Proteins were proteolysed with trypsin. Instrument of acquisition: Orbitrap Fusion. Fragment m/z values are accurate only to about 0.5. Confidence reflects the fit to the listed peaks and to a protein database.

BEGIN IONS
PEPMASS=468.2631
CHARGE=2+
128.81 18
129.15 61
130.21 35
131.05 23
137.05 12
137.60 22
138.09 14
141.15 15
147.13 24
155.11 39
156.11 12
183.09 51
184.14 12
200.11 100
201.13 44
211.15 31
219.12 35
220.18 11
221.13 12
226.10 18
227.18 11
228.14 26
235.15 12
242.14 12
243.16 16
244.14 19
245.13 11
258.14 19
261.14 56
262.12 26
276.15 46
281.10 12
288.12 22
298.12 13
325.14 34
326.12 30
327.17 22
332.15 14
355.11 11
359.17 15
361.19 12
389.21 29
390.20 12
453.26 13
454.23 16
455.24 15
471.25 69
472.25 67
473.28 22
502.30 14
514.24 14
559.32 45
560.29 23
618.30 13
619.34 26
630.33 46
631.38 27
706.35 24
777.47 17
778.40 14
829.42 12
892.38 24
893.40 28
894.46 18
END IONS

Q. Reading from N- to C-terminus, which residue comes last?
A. Lysine, K.

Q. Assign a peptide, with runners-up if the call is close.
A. GTFAGLIEK, 0.99

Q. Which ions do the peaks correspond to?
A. {"y1-H2O": 129.15, "y1": 147.13, "y2-H2O": 258.14, "y2": 276.15, "b3-H2O": 288.12, "b4-H2O": 359.17, "y3": 389.21, "y4": 502.30, "y5": 559.32, "y6": 630.33, "y7": 777.47}

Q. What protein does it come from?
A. Glycogen debranching enzyme GlgX (Tery_1895, Q114C4), residues 180 to 188.

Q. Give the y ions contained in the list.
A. y1, y2, y3, y4, y5, y6 and y7.

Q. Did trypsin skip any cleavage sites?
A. There are none.

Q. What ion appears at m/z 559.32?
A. That's y5 at m/z 559.32, in other words the last 5 residues (GLIEK), charge 1+.